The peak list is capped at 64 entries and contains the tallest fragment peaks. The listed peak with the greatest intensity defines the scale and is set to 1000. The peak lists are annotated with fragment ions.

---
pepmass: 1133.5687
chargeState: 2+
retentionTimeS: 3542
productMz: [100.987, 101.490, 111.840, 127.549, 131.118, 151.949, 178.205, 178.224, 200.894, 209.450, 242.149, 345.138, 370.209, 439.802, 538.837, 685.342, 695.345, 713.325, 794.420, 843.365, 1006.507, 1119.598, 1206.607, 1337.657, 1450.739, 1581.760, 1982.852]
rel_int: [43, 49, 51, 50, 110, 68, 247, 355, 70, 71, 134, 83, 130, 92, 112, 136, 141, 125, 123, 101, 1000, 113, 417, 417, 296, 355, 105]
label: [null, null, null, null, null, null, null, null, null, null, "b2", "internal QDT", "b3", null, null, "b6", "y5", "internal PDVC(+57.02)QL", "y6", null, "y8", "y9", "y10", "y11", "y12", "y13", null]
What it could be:
* LQQDTVMLMSLPDVC(+57.02)QLFK | 0.99
Mass error: +0.9 ppm; Share of listed intensity explained: 69%; Backbone bonds with an ion: 10 of 18; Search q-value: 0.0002; Termini: one end was not made by the enzyme; Residues whose order the peaks leave open: L1-Q2, D4-V6, P12-D13, C15-K19

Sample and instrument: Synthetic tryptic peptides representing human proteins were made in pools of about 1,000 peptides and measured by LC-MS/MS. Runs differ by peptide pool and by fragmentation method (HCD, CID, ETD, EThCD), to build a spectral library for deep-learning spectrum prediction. Recorded for this sample: run type: standard; material: synthetic tryptic peptide pool. These are HCD spectra acquired on Orbitrap Fusion ETD. The peptides are synthetic standards.